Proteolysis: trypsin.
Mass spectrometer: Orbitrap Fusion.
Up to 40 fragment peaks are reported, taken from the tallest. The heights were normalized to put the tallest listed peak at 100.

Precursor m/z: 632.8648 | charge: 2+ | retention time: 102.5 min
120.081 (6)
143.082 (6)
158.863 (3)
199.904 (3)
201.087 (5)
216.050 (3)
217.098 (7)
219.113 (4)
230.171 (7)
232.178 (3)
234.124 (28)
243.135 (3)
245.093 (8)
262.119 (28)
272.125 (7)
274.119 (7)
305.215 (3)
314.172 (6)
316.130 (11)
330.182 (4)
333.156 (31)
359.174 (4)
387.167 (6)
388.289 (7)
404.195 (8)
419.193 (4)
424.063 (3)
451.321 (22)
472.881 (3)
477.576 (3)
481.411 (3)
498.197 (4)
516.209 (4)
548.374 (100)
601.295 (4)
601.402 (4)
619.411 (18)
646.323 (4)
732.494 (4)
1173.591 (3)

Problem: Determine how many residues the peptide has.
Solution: 9 amino acid residues.

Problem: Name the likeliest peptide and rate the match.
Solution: NFAAELAPK(tmtpro)
Estimated confidence: 0.99

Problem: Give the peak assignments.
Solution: y2 548.374 | b3 333.156 | a2 234.124 | b2 262.119 | y1 451.321 | y3 619.411 | b3-NH3 316.130 | b2-NH3 245.093 | b4 404.195 | internal-AAE 272.125 | internal-AA 143.082 | Imm-F 120.081 | internal-AEL 314.172 | b4-NH3 387.167 | internal-AE 201.087 | y3-H2O 601.402 | internal-FA 219.113 | internal-FAAE 419.193 | b5-NH3 516.209 | b6 646.323 | y4 732.494 | internal-EL 243.135 | intact tag 305.215

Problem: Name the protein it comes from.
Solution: Dehydrogenase/reductase SDR family member 4 (Dhrs4, Q99LB2), residues 196 to 204.

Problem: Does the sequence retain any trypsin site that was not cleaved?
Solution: None present.

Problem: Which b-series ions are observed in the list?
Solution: b2, b3, b4 and b6.